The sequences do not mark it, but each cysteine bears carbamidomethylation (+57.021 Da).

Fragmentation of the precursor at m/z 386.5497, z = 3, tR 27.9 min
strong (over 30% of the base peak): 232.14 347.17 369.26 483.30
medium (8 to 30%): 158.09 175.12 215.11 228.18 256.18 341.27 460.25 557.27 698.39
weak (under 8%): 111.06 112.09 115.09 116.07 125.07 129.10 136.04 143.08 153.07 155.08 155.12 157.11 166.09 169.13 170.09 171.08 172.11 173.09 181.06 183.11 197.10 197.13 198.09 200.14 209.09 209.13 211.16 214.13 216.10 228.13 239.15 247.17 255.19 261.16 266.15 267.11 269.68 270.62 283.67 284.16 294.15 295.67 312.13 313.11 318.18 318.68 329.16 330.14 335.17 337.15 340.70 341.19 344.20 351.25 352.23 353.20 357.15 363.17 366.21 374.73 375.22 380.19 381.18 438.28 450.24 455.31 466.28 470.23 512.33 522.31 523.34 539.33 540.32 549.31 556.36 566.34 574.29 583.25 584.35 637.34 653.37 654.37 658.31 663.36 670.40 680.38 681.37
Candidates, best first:
  RVLNTNIDGR - secure, 99%
PTMs: none; Molecular formula: C47H84N18O16; Precursor error: -3.4 ppm; Explained intensity: 76%; Bond coverage: 8 of 9; Source protein: Small ribosomal subunit protein uS13 (RPS18, P62269); Position in protein: 14-23; Taxon: Homo sapiens; Precursor neutral mass: 1156.627 Da; Order not fixed by the main ion series: R1-V2
Peaks accounted for: 232.14 = y(2); 347.17 = y(3); 369.26 = b(3); 483.30 = b(4); 256.18 = b(2); 341.27 = a(3); 460.25 = y(4); 228.18 = a(2); 698.39 = b(6); 175.12 = y(1); 158.09 = y(1)-NH3; 557.27 = y(5)-NH3; 215.11 = y(2)-NH3; 566.34 = b(5)-H2O; 584.35 = b(5); 574.29 = y(5); 198.09 = internal-NT-H2O; 556.36 = a(5); 681.37 = b(6)-NH3; 455.31 = a(4); 157.11 = y(1)-H2O; 329.16 = y(3)-H2O; 466.28 = b(4)-NH3; 112.09 = R-NH3 immonium; 330.14 = y(3)-NH3; 216.10 = internal-NT; 239.15 = b(2)-NH3; 283.67 = b(5)-H2O++; 670.40 = a(6); 351.25 = b(3)-H2O; 658.31 = y(6)-NH3; 680.38 = b(6)-H2O; 200.14 = internal-LN-CO; 228.13 = internal-LN; 340.70 = b(6)-H2O++; 214.13 = y(2)-H2O; 352.23 = b(3)-NH3

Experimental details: Taxonomy: Homo sapiens. The data were collected using HCD fragmentation.